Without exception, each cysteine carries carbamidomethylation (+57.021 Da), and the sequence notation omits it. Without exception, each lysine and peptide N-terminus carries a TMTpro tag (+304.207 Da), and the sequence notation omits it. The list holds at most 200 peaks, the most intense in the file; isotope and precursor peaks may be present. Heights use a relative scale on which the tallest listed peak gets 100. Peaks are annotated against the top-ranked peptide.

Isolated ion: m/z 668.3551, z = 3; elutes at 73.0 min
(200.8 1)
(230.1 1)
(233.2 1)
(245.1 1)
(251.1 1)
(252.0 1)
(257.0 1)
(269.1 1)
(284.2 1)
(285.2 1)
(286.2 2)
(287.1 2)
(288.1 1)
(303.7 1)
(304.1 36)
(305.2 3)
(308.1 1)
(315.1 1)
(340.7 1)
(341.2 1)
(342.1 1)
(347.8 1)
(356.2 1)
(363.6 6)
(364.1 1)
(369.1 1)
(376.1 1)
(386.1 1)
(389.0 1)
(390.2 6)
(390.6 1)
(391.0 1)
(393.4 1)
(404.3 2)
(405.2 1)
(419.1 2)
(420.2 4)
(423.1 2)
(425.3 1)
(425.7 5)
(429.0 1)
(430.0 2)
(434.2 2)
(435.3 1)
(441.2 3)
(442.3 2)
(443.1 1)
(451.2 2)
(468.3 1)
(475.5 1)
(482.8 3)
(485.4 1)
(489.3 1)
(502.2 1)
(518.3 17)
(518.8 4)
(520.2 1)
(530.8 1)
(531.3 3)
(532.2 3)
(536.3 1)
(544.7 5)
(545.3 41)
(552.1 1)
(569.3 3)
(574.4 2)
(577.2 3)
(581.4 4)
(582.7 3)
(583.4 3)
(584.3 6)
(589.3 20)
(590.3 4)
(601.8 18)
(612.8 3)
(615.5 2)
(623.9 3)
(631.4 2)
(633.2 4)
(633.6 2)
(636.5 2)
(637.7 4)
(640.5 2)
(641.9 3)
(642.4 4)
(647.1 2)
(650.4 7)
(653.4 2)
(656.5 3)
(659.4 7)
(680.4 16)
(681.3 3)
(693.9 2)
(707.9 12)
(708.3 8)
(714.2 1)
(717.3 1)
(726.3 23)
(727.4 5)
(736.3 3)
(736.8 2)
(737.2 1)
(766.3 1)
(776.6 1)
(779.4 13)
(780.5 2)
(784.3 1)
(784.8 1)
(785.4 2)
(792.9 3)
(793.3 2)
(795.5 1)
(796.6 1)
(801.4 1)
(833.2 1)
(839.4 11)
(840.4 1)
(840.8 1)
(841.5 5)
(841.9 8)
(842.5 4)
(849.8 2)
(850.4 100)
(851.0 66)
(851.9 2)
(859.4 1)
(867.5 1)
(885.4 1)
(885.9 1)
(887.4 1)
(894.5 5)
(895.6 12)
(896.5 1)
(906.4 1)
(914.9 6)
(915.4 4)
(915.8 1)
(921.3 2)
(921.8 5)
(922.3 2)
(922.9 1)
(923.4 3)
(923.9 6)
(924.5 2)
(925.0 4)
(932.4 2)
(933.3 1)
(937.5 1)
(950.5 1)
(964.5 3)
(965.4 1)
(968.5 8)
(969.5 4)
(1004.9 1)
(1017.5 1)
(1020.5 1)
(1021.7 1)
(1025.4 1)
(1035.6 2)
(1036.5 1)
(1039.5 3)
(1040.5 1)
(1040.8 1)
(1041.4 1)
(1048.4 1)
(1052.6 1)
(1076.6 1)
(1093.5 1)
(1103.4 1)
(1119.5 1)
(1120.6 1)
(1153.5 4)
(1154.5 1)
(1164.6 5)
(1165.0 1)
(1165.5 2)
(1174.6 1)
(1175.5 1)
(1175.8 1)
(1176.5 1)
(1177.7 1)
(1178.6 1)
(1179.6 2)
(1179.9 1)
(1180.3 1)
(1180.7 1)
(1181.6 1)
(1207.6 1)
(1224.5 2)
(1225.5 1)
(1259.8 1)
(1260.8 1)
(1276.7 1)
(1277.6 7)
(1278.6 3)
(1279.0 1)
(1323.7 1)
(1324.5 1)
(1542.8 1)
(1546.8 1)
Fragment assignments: y2 +ER = 304.1 | y5 +GLD = 589.3 | y6 +H = 726.3 | y7 +L = 839.4 | y7++ = 420.2 | y8 +E = 968.5 | y9 +A = 1039.5 | y10 +N = 1153.5 | y10++ = 577.2 | y11++ +A = 612.8 | y14++ +FVV = 785.4 | b2 +EF = 581.4 | b3 +V = 680.4 | b4 +V = 779.4 | b6 +AN = 964.5 | b7 +A = 1035.6 | b7++ = 518.3 | b8 +E = 1164.6 | b9 +L = 1277.6 | b10++ +H = 707.9 | b11++ +G = 736.3 | b12++ +L = 792.9 | b14++ +DE = 914.9 | y2-H2O = 286.2 | b13-NH3++ or b13-H2O++ = 841.9 | b13++ or b5 = 850.4 | y5 isotope = 590.3 | b3 isotope = 681.3 | b4 isotope = 780.5 | y7 isotope = 840.4 | b6 isotope = 965.4 | y8 isotope = 969.5 | b7 isotope = 1036.5 | y9 isotope = 1040.5 | y10 isotope = 1154.5 | b9 isotope = 1278.6
Matches: {"EFVVANAELHGLDER": "99%"}
Monoisotopic mass: 2002.0444 Da
Bond coverage: 14 of 14
Source protein: ABC-type multidrug transport system, ATPase component (KY5_3989c, A0A291QBZ3)
Residues: 93-107
Protein's organism: Streptomyces formicae
Precursor neutral mass: 2002.043 Da
Order not shown by the fragments: none

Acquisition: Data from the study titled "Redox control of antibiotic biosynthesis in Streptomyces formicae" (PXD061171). Organism of origin: Streptomyces formicae. The sample: material: whole-cell biomass; medium: SFM agar; time: 5 days growth. The sample was digested using trypsin. Instrument and fragmentation method: Orbitrap Eclipse, CID. MS2 resolution: low (0.5 m/z tolerance).